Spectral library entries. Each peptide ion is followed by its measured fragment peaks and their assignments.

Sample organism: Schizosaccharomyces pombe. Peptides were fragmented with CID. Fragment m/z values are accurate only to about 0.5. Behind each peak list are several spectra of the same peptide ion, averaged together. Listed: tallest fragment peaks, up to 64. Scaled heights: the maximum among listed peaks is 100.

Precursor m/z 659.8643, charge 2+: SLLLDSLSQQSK
577.30[100] y5
892.50[83] y8
650.90[75] precursor-H2O(2+)
633.30[54]
642.10[44]
777.50[42] y7
1005.50[41] y9
560.00[40] y10(2+)
650.20[40]
742.40[35] b7
624.20[29]
641.40[28]
647.60[23]
490.30[22] y4
885.50[21]
651.50[21]
314.20[21] b3
1085.50[21] b10
829.40[20] b8
724.40[20] b7-H2O
542.30[19] b5
629.20[19] b6
1172.50[19] b11
1118.50[17] y10
473.30[16] y4-NH3
690.40[16] y6
621.30[16]
427.30[16] b4
957.50[14] b9
893.50[14] y8 iso1
560.50[13]
631.90[13]
638.70[12]
874.40[12] y8-H2O
362.20[12] y3
551.00[12]
559.10[11]
646.90[11]
637.70[10]
706.40[10]
578.50[10]
474.30[10]
616.40[10] y11(2+)
759.50[10]
615.10[9]
644.80[9]
743.50[9] b7 iso1
844.60[9]
620.40[9]
606.60[9]
680.60[9]
645.60[9]
234.20[9] y2
619.70[9]
827.10[9]
496.30[9]
773.60[9]
611.40[8] b6-H2O
1096.50[8]
811.40[8] b8-H2O
623.20[8]
622.40[8]
628.50[8]
1006.60[8] y9 iso1
Confidence: very high

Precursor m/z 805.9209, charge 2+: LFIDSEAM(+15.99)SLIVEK
770.20[100]
1237.50[70] y11
1236.60[63] b11
793.70[62]
906.50[59] y8
375.20[57] y3
1122.40[55] y10
793.20[54]
488.30[51] y4
786.90[50]
675.90[44] y12(2+)
788.60[42]
1123.50[41]
771.30[38]
835.50[32] y7
1335.50[31] b12
688.50[31] y6
1218.50[30] b11-H2O
778.90[30]
796.80[29] precursor-H2O(2+)
1350.60[29] y12
666.90[29]
1035.60[28] y9
790.50[27]
784.20[26]
773.90[24]
794.50[23]
772.40[23]
779.50[22]
796.50[22]
1105.50[21] b10-H2O or y10-NH3
1464.60[21] b13
753.00[20]
1219.60[19] b11-H2O iso1
767.20[18]
558.40[18] b5-H2O
923.60[18]
776.30[17] b7
897.80[17]
705.30[16] b6
766.20[16]
1317.70[16] b12-H2O
489.30[16]
764.70[15]
762.20[15]
655.80[15]
645.40[15]
1238.60[15] y11 iso1
750.60[15]
276.20[14] y2
791.90[14]
905.60[14]
745.30[14]
376.30[14] y3 iso1
760.60[14]
601.60[14] y5
261.20[13] b2
739.50[13]
768.70[13]
734.90[12]
756.60[12]
1351.60[12] y12 iso1
783.50[12]
1107.30[11]
Confidence: very high

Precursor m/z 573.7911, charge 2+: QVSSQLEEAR
564.80[100] precursor-H2O(2+)
565.40[16]
617.40[16] y5
919.50[15] y8
504.20[15] y4
555.50[13]
556.40[12]
626.40[12] b6-NH3
375.20[10] y3
429.30[7]
883.40[7] b8-H2O
538.50[6]
246.20[6] y2
460.30[6] y8(2+)
513.30[5] b5-NH3
755.30[5] b7-NH3
530.30[5] b5
547.50[5]
745.30[5]
374.20[5] a4
520.60[5]
920.50[4] y8 iso1
442.30[4]
541.80[4]
884.20[4]
410.20[3]
557.40[3]
618.50[3] y5 iso1
832.40[3] y7
901.50[3]
529.40[3]
539.60[2]
627.40[2] b6-NH3 iso1
495.40[2]
505.30[2] y4 iso1
537.30[2]
440.80[2]
416.80[2] y7(2+)
175.10[2]
413.70[2]
451.30[2]
562.00[2]
200.20[2]
955.40[2]
228.10[2]
516.50[2]
367.00[2]
384.50[2]
443.80[2]
729.40[2]
486.00[2]
528.40[2]
349.20[2]
756.30[2] b7-NH3 iso1
399.20[2]
904.50[2]
477.30[1]
551.70[1]
298.10[1]
381.30[1]
339.20[1]
408.10[1]
535.20[1]
833.50[1] y7 iso1
Confidence: very high

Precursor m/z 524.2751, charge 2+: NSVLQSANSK
515.20[100] precursor-H2O(2+)
506.20[96] y5
747.40[65] y7
515.60[59]
301.20[32] b3
634.40[29] y6
846.50[22] y8
507.00[21]
457.10[19]
685.20[15]
748.40[13] y7 iso1
503.30[11]
488.30[11] y5-H2O
489.30[11]
496.30[10]
414.20[9] b4
510.60[9]
498.40[9]
492.80[8]
512.50[8]
202.10[8] b2
504.40[8]
395.40[7]
493.80[7]
411.20[7]
497.60[6]
453.20[6]
471.40[6]
348.10[6]
474.30[5]
419.30[5] y4
617.30[5] y6-NH3
467.20[5]
449.90[5]
502.40[5]
509.00[5]
478.30[5]
479.40[5]
700.60[4]
847.60[4] y8 iso1
490.10[4]
486.20[4]
501.10[4]
516.60[4]
491.60[4]
683.50[4]
477.20[4]
427.60[4]
804.40[4]
283.30[4]
284.10[4]
423.60[3]
675.30[3]
494.80[3]
863.40[3]
364.30[3]
424.30[3]
253.10[3]
655.70[3]
375.60[3]
451.20[3]
403.90[3]
426.20[3]
324.30[3]
Confidence: very high